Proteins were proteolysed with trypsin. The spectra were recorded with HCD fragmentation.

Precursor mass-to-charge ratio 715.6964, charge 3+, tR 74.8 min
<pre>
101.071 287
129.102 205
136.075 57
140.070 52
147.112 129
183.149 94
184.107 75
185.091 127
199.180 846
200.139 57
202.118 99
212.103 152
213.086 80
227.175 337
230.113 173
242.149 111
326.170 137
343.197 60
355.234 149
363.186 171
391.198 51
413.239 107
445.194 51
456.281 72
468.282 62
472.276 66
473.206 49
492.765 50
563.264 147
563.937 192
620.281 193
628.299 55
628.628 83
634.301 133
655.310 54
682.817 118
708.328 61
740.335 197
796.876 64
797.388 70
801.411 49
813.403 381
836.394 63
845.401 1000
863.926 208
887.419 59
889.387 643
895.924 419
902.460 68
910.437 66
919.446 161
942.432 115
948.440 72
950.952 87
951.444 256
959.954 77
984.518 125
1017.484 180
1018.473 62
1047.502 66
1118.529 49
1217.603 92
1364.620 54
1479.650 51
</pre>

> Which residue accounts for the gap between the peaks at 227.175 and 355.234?
The gap comes to 128.059. The residue that fits is glutamine (Q), residue mass 128.059.

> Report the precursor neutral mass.
It comes to 2144.067 Da, via (m/z − 1.00728) × 3.

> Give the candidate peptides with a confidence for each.
LLQTPIDM[Oxidation]SLKPNDAESEK
Reliability: almost certain
Lower-ranked matches: n/a

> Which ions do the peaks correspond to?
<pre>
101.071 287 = imm(Q)
129.102 205 = y1-H2O
136.075 57 = n/a
140.070 52 = n/a
147.112 129 = y1
183.149 94 = n/a
184.107 75 = internal PN-CO
185.091 127 = n/a
199.180 846 = a2
200.139 57 = n/a
202.118 99 = internal QT-CO
212.103 152 = internal PN
213.086 80 = n/a
227.175 337 = b2
230.113 173 = internal QT
242.149 111 = internal LQ
326.170 137 = internal PID
343.197 60 = internal LQT
355.234 149 = b3
363.186 171 = y3
391.198 51 = n/a
413.239 107 = n/a
445.194 51 = y8(2+)
456.281 72 = b4
468.282 62 = n/a
472.276 66 = n/a
473.206 49 = internal PIDM[Oxidation]
492.765 50 = n/a
563.264 147 = y5
563.937 192 = n/a
620.281 193 = n/a
628.299 55 = n/a
628.628 83 = n/a
634.301 133 = n/a
655.310 54 = n/a
682.817 118 = y12(2+)
708.328 61 = n/a
740.335 197 = y13(2+)
796.876 64 = y14(2+)
797.388 70 = n/a
801.411 49 = n/a
813.403 381 = y15-CH4SO(2+)
836.394 63 = y15-H2O(2+)
845.401 1000 = y15(2+)
863.926 208 = y16-CH4SO(2+)
887.419 59 = y16-NH3(2+)
889.387 643 = y8
895.924 419 = y16(2+)
902.460 68 = n/a
910.437 66 = n/a
919.446 161 = n/a
942.432 115 = n/a
948.440 72 = n/a
950.952 87 = y17-H2O(2+)
951.444 256 = y17-NH3(2+)
959.954 77 = y17(2+)
984.518 125 = n/a
1017.484 180 = y9
1018.473 62 = n/a
1047.502 66 = n/a
1118.529 49 = n/a
1217.603 92 = y11
1364.620 54 = y12
1479.650 51 = y13
</pre>